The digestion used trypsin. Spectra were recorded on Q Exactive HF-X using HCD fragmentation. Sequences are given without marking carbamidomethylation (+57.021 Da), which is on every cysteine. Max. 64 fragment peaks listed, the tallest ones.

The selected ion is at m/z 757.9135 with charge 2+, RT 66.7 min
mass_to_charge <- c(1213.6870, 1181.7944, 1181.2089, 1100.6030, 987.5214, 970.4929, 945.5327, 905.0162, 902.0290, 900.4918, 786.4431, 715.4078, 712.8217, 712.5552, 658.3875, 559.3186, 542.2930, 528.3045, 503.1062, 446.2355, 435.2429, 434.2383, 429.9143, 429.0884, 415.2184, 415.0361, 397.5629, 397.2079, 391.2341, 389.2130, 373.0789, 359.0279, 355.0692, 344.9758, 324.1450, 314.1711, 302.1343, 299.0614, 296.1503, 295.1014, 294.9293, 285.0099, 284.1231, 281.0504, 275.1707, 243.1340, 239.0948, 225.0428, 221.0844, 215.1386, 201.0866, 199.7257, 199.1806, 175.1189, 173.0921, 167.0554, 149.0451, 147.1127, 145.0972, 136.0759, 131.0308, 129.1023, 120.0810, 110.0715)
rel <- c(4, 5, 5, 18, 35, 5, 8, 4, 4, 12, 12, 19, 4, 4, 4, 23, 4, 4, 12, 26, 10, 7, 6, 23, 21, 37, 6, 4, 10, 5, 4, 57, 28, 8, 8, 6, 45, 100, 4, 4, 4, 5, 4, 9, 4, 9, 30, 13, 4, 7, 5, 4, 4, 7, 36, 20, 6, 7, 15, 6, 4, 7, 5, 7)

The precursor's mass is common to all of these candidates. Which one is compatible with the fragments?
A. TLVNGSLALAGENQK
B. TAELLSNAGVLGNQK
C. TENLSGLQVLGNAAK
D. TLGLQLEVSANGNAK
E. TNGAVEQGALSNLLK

B, that is, TAELLSNAGVLGNQK. The b and y ion matches total 4 for A, 16 for B, 1 for C, 3 for D and 1 for E.

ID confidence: near certain, 99%
Fragment annotation: 147.11 -> y1, 275.17 -> y2, 389.21 -> y3, 446.24 -> y4, 559.32 -> y5, 658.39 -> y6, 715.41 -> y7, 786.44 -> y8, 900.49 -> y9, 987.52 -> y10, 1100.60 -> y11, 1213.69 -> y12, 173.09 -> b2, 302.13 -> b3, 415.22 -> b4, 528.30 -> b5, 129.10 -> y1-H2O, 542.29 -> y5-NH3, 970.49 -> y10-NH3, 284.12 -> b3-H2O, 397.21 -> b4-H2O, 145.10 -> a2, 314.17 -> int(AEL)